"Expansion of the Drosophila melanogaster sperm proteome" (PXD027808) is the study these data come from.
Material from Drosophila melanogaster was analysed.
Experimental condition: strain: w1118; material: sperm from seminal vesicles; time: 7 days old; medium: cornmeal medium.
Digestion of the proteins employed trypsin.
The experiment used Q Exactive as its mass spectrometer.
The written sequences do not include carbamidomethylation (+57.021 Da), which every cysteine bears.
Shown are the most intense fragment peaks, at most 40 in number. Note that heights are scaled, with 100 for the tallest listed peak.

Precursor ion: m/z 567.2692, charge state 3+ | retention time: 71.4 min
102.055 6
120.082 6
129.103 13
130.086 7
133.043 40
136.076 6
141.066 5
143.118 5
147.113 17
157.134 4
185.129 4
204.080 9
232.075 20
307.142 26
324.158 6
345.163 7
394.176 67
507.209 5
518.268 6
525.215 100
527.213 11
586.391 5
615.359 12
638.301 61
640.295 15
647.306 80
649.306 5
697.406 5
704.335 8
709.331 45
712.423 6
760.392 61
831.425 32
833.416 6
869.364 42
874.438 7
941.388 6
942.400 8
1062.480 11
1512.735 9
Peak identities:
ion	m/z
y1 +K	147.113
y2 +C	307.142
y3 +S	394.176
y4 +M	525.215
y5 +I	638.301
y6 +A	709.331
y7 +C	869.364
b4	518.268
b5 +E	647.306
b5²⁺	324.158
b6 +I	760.392
b7 +A	831.425
b9 +CA	1062.480
y1-H2O	129.103
y1-NH3	130.086
y4-H2O	507.209
int. IA-CO	157.134
int. IA	185.129
int. AC-CO	204.080
int. AC	232.075
immonium E	102.055
immonium C(cam)	133.043
Putative peptide: KM[Oxidation]IEEIACAIMSCK - 99%
Modifications: oxidation on M2 | Chemical formula: C69H122N18O23S4 | Precursor error: +2.6 ppm | Share of listed intensity explained: 83% | Bond coverage: 10 of 13 | Order taken from the database: K1-E4